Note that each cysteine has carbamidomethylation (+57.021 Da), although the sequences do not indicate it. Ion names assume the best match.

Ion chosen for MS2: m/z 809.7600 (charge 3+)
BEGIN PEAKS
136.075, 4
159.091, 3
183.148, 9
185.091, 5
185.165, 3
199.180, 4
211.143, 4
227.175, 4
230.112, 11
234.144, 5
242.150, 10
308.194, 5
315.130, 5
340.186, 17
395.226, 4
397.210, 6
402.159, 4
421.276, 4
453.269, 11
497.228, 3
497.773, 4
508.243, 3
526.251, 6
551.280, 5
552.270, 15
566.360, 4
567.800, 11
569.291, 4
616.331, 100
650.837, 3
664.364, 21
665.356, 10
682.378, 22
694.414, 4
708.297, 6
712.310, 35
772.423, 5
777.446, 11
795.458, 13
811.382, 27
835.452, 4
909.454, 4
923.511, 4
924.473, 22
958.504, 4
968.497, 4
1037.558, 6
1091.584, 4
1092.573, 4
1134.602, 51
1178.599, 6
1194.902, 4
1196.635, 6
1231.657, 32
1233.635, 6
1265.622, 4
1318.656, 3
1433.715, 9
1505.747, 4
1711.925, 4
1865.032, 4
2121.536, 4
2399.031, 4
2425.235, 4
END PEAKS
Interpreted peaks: 234.144 y(2) +SK; 397.210 y(3) +Y; 526.251 y(4) +E; 712.310 y(6) +GE; 811.382 y(7) +V; 924.473 y(8) +I; 1037.558 y(9) +I; 1134.602 y(10) +P; 567.800 y(10)^2; 1231.657 y(11) +P; 616.331 y(11)^2; 1433.715 y(13) +DS; 230.112 b(2) +QT; 569.291 b(5) +PIE; 682.378 b(6) +I; 795.458 b(7) +I; 923.511 b(8) +Q; 1196.635 b(11) +ADS; 508.243 y(4)-H2O; 650.837 y(12)-H2O^2; 551.280 b(5)-H2O; 552.270 b(5)-NH3; 664.364 b(6)-H2O; 665.356 b(6)-NH3; 777.446 b(7)-H2O; 1091.584 b(10)-H2O; 1092.573 b(10)-NH3; 1178.599 b(11)-H2O; 183.148 int(PI-CO); 185.091 int(SP); 199.180 int(II-CO); 211.143 int(PI); 227.175 int(II); 242.150 int(IQ); 308.194 int(PPI); 315.130 int(QAD); 340.186 int(PIE); 395.226 int(SPPI); 402.159 int(QADS); 453.269 int(PIEI); 694.414 int(PIEIIQ); 136.075 imm Y
Best match: QTPIEIIQADSPPIIVGEEYSK (confident)
Modified residues: none | Formula: C109H175N25O37 | Precursor mass error: +0.0 ppm | Matched intensity: 86% | Backbone bonds with an ion: 15 of 21 | From protein: Deubiquitinase OTUD6B (OTUD6B, Q8N6M0) | Residues: 239-260 | Taxon: Homo sapiens | Observed mass: 2426.258 Da | Order not shown by the fragments: Q1-T2, P3-E5, D10-S11, G17-E18, S21-K22

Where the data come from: Sample species: Homo sapiens. The technique used to fragment the peptides was HCD.